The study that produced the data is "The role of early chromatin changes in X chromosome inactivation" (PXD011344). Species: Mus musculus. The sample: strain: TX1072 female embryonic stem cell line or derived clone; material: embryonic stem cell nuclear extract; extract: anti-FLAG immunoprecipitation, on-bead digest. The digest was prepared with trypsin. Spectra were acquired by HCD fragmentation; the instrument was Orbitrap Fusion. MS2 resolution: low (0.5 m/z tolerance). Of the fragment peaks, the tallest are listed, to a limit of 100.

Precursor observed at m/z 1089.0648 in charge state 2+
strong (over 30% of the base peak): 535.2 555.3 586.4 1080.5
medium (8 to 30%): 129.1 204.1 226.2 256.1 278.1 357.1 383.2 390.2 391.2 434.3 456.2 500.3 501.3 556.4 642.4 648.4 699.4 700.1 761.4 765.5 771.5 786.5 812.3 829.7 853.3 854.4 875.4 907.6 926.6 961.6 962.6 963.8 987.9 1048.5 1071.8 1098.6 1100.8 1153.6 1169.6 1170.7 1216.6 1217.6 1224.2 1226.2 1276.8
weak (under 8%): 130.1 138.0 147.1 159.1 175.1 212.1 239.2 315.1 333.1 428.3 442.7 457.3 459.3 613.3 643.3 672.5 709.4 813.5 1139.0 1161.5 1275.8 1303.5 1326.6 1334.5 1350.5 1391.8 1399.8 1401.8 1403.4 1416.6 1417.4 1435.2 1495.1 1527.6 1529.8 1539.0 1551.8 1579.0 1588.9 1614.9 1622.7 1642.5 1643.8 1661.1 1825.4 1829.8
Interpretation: VRTVVSGSC[Trioxidation]AAHSLLITTEGK (very likely, 85%)
Elemental formula: C90H157N27O33S | Explained intensity: 41% | Bonds covered: 18 of 20 | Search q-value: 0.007 | Protein match: Protein RCC2 (Rcc2, Q8BK67) | Residues the ladder does not order: V1-R2, C9-A10
Fragment ions: y1-H2O = 129.1, y1 = 147.1, y2 = 204.1, b2-NH3 = 239.2, b2 = 256.1, y3-H2O = 315.1, y3 = 333.1, b3 = 357.1, a4 = 428.3, y4 = 434.3, b4 = 456.2, b4+i = 457.3, y5 = 535.2, b5 = 555.3, b5+i = 556.4, b6 = 642.4, b6+i = 643.3, y6 = 648.4, b7 = 699.4, y7 = 761.4, b15^2 = 765.5, b8 = 786.5, y9 or y19^2 = 961.6, y10 = 1098.6, y11 = 1169.6, y11+i = 1170.7, b12 = 1216.6, b12+i = 1217.6, b13 = 1303.5, y13 = 1391.8, b14 = 1416.6, b15 = 1529.8, y16 = 1622.7